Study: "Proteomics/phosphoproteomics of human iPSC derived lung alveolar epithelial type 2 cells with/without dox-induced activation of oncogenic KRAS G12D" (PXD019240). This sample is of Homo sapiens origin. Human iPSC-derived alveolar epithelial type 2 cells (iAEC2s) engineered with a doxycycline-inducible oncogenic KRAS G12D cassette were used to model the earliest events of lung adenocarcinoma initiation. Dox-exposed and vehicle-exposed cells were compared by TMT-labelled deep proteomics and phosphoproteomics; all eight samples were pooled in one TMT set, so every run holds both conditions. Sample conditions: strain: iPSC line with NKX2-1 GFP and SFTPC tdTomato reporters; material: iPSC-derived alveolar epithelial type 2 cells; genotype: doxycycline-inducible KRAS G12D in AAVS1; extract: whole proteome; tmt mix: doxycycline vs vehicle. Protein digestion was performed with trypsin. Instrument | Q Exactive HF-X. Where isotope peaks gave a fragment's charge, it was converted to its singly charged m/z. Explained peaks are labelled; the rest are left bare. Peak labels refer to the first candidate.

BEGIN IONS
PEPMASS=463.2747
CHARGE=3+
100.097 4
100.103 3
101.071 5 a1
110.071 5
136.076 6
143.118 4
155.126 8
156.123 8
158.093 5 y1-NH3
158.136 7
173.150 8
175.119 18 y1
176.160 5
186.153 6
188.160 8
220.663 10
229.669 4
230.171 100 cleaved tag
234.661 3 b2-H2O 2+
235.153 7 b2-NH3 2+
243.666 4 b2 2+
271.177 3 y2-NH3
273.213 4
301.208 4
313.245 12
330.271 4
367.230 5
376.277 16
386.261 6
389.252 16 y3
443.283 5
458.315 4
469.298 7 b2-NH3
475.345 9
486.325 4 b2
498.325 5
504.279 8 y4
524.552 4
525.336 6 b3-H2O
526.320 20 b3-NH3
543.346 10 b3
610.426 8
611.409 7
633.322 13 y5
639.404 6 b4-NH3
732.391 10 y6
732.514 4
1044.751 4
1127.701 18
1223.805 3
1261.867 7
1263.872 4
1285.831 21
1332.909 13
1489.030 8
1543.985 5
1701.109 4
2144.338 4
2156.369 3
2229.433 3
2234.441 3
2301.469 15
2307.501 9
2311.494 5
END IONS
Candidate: QK[TMT6plex]GLVEDTLR, probability 0.99
Modifications: a TMT 6/10/11-plex tag on K2; Calculated monoisotopic mass: 1386.8034 Da; Backbone bonds with an ion: 7 of 9; Species: Homo sapiens